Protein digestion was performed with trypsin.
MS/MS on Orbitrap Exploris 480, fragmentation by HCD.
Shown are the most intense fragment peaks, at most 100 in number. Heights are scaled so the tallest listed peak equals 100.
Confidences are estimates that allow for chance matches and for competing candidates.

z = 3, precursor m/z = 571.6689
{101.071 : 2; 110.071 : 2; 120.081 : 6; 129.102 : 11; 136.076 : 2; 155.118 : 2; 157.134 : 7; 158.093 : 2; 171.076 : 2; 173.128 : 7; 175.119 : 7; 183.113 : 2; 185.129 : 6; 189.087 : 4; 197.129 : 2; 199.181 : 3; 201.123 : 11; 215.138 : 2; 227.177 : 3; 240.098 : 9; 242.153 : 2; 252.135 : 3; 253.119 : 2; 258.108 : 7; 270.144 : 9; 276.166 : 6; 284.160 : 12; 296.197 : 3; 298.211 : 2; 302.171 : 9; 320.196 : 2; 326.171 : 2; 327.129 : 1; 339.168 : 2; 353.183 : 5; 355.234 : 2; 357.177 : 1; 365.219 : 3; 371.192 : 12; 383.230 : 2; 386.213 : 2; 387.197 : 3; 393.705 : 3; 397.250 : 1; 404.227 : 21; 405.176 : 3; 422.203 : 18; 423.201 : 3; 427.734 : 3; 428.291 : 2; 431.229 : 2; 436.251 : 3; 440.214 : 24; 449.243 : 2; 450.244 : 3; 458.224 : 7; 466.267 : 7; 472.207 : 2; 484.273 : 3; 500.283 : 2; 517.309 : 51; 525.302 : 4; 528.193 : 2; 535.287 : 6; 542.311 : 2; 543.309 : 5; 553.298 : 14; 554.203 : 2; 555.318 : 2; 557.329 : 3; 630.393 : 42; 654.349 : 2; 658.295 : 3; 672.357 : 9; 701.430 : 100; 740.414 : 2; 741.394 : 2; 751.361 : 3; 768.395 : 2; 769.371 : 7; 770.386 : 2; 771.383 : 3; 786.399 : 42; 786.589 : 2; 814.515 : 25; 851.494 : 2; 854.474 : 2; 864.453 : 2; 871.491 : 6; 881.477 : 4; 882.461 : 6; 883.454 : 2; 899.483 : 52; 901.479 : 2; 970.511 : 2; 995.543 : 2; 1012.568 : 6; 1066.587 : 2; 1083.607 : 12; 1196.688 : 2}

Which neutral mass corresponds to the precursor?
From (m/z − 1.00728) × 3 we get 1711.985 Da.

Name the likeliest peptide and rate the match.
1. KLSVEDNLLAILQTR [99%]

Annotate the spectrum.
- 101.071: immonium Q
- 157.134: int(LA-CO)
- 158.093: y(1)-NH3
- 173.128: int(LS-CO)
- 175.119: y(1)
- 183.113: int(LS-H2O)
- 185.129: int(LA)
- 199.181: int(LL-CO)
- 201.123: int(LS)
- 227.177: int(LL)
- 276.166: y(2)
- 298.211: int(LLA)
- 355.234: int(ILQ)
- 386.213: y(3)-H2O
- 387.197: y(3)-NH3
- 393.705: b(7)^2+
- 404.227: y(3)
- 428.291: b(4)
- 450.244: b(8)^2+
- 472.207: int(EDNL)
- 500.283: y(4)-NH3
- 517.309: y(4)
- 542.311: b(10)^2+
- 557.329: b(5)
- 630.393: y(5)
- 654.349: b(6)-H2O
- 672.357: b(6)
- 701.430: y(6)
- 768.395: b(7)-H2O
- 769.371: b(7)-NH3
- 786.399: b(7)
- 814.515: y(7)
- 871.491: a(8)
- 881.477: b(8)-H2O
- 882.461: b(8)-NH3
- 899.483: b(8)
- 995.543: b(9)-NH3
- 1012.568: b(9)
- 1066.587: b(10)-NH3
- 1083.607: b(10)
- 1196.688: b(11)

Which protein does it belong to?
ABC transporter related (Amuc_0679, B2UPY1), residues 98 to 112.

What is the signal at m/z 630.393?
m/z: 630.393 | Ion: y(5) | Description: the last 5 residues (ILQTR), charge 1+

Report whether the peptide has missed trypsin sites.
Yes, 1; the enzyme did not cut after K1.

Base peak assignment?
m/z 701.430, ion y(6), the last 6 residues (AILQTR), charge 1+.